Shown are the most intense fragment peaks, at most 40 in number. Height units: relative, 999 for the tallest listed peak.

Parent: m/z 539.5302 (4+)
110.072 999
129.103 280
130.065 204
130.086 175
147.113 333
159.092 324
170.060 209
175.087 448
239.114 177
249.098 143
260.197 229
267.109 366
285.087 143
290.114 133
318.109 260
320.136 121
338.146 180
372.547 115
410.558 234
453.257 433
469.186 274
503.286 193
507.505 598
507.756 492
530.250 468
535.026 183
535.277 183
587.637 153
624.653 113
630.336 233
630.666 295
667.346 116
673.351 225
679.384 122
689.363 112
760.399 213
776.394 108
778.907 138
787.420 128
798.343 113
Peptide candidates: {"HEAMITDLEERLRREEK": "99%"}
PTMs: none
Molecular formula: C89H151N29O31S
Monoisotopic mass: 2154.0852 Da
Precursor error: +3.0 ppm
Backbone bonds with an ion: 8 of 16
Measured neutral mass: 2154.092 Da
Marked peaks: 147.11 [y1]; 372.55 [y8^3]; 679.38 [y10^2]; 453.26 [y10^3]; 787.42 [y12^2]; 630.34 [y15^3]; 673.35 [y16^3]; 267.11 [b2]; 338.15 [b3]; 469.19 [b4]; 798.34 [b7]; 129.10 [y1-18]; 130.09 [y1-17]; 778.91 [y12-17^2]; 249.10 [b2-18]; 320.14 [b3-18]; 239.11 [a2]; 535.03 [p-18^4]; 535.28 [p-17^4]; 110.07 [Imm-H]; 630.67 [y15^3 M+1]

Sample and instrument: Species: Homo sapiens. Sample details: method: Q Exactive, LC-MS/MS. The proteins were cleaved with trypsin. Fragmentation technique: HCD.